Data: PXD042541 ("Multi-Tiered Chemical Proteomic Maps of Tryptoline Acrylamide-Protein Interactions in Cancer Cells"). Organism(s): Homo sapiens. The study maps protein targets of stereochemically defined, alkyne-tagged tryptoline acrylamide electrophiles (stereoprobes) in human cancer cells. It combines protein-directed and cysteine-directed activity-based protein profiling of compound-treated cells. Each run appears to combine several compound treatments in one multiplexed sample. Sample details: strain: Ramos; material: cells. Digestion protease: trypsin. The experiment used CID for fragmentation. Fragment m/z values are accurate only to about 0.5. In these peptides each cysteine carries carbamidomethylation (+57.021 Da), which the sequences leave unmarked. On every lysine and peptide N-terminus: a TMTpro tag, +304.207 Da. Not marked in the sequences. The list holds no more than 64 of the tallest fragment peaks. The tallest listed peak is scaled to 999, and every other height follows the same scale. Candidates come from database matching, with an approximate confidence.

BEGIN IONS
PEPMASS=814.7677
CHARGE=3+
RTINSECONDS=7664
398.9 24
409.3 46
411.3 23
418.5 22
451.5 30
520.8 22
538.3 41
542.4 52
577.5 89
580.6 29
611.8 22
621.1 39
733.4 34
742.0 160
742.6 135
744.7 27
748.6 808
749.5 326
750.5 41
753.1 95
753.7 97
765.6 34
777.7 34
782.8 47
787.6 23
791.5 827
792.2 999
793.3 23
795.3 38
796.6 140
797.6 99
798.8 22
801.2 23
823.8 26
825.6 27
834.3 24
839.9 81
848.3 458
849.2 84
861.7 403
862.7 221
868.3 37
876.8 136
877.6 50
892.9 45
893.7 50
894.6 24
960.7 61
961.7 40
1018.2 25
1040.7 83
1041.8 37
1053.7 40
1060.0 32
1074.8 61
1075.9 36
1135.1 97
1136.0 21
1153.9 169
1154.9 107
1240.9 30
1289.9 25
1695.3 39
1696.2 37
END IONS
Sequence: LASSDDFISQNVIPLEAYR (prob. 99%)
Modifications: only the fixed ones
Molecular formula: C103[13C]7H173N25[15N]2O35
Intensity explained: 59%
Cleavages seen: 10 of 18
Protein match: Zinc finger protein 644 (ZNF644, Q9H582)
Position in protein: 1111-1129
Species: Homo sapiens
Ions assigned:
| m/z | ion |
|---|---|
| 409.3 | y3 |
| 418.5 | b1 |
| 577.5 | b8++ |
| 621.1 | b9++ |
| 742.0 | b11++ |
| 748.6 | y6 |
| 749.5 | y6 M+1 |
| 782.8 | b12-H2O++ |
| 791.5 | b12++ |
| 848.3 | b13++ |
| 861.7 | y7 |
| 862.7 | y7 M+1 |
| 893.7 | b6 |
| 894.6 | b6 M+1 |
| 960.7 | y8 |
| 961.7 | y8 M+1 |
| 1040.7 | b7 |
| 1041.8 | b7 M+1 |
| 1074.8 | y9 |
| 1075.9 | y9 M+1 |
| 1153.9 | b8 |
| 1154.9 | b8 M+1 |
| 1240.9 | b9 |
| 1289.9 | y11 |